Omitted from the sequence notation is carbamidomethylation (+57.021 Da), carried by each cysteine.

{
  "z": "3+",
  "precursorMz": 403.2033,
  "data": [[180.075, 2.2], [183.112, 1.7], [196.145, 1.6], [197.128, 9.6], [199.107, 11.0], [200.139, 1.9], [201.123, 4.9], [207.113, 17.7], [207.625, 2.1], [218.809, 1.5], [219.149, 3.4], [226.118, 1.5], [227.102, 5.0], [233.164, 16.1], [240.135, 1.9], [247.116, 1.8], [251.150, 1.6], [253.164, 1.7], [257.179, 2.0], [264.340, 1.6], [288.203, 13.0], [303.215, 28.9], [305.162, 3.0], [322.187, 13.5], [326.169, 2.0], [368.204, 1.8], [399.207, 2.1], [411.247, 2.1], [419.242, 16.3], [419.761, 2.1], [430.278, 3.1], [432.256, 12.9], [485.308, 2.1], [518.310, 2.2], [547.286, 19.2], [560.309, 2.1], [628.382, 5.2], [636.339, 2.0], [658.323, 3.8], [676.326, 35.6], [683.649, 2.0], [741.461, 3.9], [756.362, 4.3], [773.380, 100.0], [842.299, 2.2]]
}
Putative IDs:
1. SSFLPEDEKR, 0.99
Mods: none
Molecular formula: C52H82N14O19
Theoretical neutral mass: 1206.5881 Da
Error: +0.0 ppm
Bonds covered: 5 of 9
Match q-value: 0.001
Organism: Homo sapiens
Annotated peaks: y2 at 303.22, y3 at 432.26, y4 at 547.29, y5 at 676.33, y6 at 773.38, y3-H2O++ at 207.63, y5-H2O at 658.32, y6-NH3 at 756.36, int(PE-CO) at 199.11, int(PE) at 227.10

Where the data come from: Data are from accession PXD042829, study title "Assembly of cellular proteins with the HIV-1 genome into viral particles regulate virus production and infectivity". Taxon: Homo sapiens. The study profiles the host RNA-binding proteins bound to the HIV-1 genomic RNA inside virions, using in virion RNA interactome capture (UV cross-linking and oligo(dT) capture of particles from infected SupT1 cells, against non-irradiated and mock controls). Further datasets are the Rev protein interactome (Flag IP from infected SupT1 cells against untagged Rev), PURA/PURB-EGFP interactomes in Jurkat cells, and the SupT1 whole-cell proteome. The protein sample was treated with trypsin for digestion. These spectra were measured on Q Exactive. Processing: isotope clusters collapsed and converted to charge 1; other peaks left as measured.